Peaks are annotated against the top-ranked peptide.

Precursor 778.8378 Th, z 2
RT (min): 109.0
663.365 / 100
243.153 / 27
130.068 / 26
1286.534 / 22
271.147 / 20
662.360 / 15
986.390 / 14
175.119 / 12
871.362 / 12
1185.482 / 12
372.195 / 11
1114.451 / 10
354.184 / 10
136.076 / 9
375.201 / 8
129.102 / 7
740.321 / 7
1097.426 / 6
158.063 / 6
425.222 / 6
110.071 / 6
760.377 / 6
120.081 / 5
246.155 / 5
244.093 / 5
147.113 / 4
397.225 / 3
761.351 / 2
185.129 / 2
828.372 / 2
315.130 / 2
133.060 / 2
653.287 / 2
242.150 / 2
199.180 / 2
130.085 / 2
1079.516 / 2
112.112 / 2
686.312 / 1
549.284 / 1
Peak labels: a1 130.068 | imm. Y 136.076 | b1 158.063 | y1 175.119 | a2 243.153 | int. QD 244.093 | y2 246.155 | b2 271.147 | int. AQD 315.130 | b3-H2O 354.184 | b3 372.195 | y3 375.201 | b4-H2O 425.222 | y5 653.287 | b6 686.312 | y6 740.321 | y7 871.362 | y8 986.390 | y9-NH3 1097.426 | y9 1114.451 | y10 1185.482 | y11 1286.534
Plausible peptides:
- [Delta:H(2)C(2)]-MLTAQDMSYDEAR [85%]
- something unlisted [15%]
Modified residues: an acetaldehyde adduct on the N-terminus; Calculated monoisotopic mass: 1555.6647 Da; Intensity explained: 59%; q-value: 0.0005; Protein's organism: Mus musculus; Order not fixed by the main ion series: Y9-D10

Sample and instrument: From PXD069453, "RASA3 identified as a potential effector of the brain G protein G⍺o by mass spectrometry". The biological source of the sample is Mus musculus. Recorded for this sample: material: whole brain lysate immunoprecipitate; treatment: anti-Gαo IP, GDP; dose: 100 µM nucleotide; extract: gel plug in-gel tryptic digest. Proteins were cut into peptides with trypsin. Run on Q Exactive Plus.